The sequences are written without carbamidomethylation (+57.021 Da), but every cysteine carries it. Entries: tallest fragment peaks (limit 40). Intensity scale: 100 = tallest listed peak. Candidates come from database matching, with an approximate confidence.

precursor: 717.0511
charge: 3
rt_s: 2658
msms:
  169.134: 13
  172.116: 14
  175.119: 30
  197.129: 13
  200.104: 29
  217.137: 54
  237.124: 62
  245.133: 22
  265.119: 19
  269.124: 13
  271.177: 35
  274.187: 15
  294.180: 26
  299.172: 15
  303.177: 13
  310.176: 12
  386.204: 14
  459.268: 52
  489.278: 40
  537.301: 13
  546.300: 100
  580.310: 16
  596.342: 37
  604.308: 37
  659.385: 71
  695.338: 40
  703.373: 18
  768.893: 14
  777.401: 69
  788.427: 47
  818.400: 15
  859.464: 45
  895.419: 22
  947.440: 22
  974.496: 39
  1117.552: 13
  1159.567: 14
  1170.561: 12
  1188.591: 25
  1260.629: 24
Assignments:
- 175.12: y1+ +R
- 303.18: y2+ +Q
- 459.27: y4+ +GV
- 546.30: y5+ +S
- 659.39: y6+ +I
- 788.43: y7+ +E
- 859.46: y8+ +A
- 974.50: y9+ +D
- 1159.57: y11+ +GQ
- 1260.63: y12+ +T
- 777.40: y15++ +PPV
- 200.10: b3+ +AAG
- 299.17: b4+ +V
- 386.20: b5+ +S
- 596.34: b7+ +PL
- 768.89: y15-NH3++
- 271.18: a4+
- 169.13: internal-PV-CO
- 197.13: internal-PV
- 294.18: internal-PPV
- 580.31: internal-PPVTGQ
Potential peptides:
1. AAGVSPLPPVTGQDAEISGVQR	very strong
Modified residues: none; Monoisotopic mass: 2148.1175 Da; Explained intensity: 60%; Bonds covered: 14 of 21; Neutral mass: 2148.131 Da; Order taken from the database: A1-G3, P6-L7, P8-V10, G12-Q13, G19-V20

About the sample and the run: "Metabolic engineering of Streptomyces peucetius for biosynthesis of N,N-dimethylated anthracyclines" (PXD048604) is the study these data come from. The sample derives from Streptomyces peucetius subsp. caesius. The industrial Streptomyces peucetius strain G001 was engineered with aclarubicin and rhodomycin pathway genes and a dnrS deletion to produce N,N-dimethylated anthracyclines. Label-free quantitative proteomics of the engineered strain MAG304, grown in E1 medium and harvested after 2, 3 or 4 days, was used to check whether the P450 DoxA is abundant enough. The proteins had been digested by trypsin. Fragment spectra were generated by HCD and measured on Q Exactive HF.